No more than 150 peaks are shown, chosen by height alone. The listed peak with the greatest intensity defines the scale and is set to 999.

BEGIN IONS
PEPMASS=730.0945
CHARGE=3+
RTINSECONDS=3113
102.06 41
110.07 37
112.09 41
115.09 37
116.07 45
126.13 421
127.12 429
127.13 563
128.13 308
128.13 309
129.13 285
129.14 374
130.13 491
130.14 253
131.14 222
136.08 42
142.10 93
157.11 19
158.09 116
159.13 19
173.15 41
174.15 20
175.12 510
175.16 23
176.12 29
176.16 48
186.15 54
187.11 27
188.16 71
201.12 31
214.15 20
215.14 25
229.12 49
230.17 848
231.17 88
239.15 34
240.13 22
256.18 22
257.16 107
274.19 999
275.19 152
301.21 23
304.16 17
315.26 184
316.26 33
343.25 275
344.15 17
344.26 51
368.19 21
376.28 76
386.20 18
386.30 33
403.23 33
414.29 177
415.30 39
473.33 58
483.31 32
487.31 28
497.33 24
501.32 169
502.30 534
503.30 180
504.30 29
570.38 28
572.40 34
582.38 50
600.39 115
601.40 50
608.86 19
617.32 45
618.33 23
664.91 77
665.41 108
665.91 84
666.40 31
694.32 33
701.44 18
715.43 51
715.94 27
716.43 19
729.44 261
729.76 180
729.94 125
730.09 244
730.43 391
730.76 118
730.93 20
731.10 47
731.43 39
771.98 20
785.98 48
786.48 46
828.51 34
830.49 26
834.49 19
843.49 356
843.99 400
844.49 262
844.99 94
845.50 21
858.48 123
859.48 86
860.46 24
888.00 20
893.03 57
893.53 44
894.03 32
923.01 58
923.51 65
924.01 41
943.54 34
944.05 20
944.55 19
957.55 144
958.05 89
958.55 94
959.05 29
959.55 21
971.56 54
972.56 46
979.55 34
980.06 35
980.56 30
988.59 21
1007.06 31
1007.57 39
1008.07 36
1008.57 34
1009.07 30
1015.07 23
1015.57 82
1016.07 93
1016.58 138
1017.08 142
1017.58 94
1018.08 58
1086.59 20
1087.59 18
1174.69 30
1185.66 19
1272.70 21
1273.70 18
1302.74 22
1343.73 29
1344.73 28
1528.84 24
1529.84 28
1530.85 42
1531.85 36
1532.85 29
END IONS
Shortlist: not identified
Observed mass: 2187.262 Da

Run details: The sample under study is from Mus musculus. Sample details: strain: C57BL/6 background; material: tibialis anterior muscle; health: mixed: healthy and Duchenne muscular dystrophy models; time: 80 weeks of age; multiplexed genotypes: wild type, mdx, mdx52 (3 mice each); fraction: IEF fraction 35. Cleaved with trypsin. The peptide ions were fragmented by HCD; the mass spectrometer was Q Exactive.